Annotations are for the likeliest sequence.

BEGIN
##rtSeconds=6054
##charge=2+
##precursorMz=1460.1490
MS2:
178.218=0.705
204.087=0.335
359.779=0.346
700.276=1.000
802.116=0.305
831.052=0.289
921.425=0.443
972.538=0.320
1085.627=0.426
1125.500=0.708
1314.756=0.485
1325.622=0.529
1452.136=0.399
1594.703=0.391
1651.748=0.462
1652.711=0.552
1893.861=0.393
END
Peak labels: 921.425 [y7] | 1125.500 [y9 +GF] | 1325.622 [y11 +SL] | 1651.748 [y15] | 1893.861 [y17 +LE] | 700.276 [b6] | 1594.703 [b15]
Candidate sequences:
- TPEENEPTQLEGGPDSLGFETLENC(+57.02)R (60%)
Precursor neutral mass: 2918.283 Da

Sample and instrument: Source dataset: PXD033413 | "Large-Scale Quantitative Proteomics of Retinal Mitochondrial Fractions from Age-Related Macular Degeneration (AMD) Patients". Source organism: Homo sapiens. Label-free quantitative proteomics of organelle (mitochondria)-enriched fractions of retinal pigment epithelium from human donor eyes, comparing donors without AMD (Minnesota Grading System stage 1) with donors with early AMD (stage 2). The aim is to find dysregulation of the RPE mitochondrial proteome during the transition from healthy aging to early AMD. Conditions of this sample: material: retinal pigment epithelium, organelle-enriched fraction; clinical group: no AMD (Minnesota Grading System stage 1). The peptides come from proteins digested with trypsin. Analysis was carried out on Orbitrap Fusion Lumos.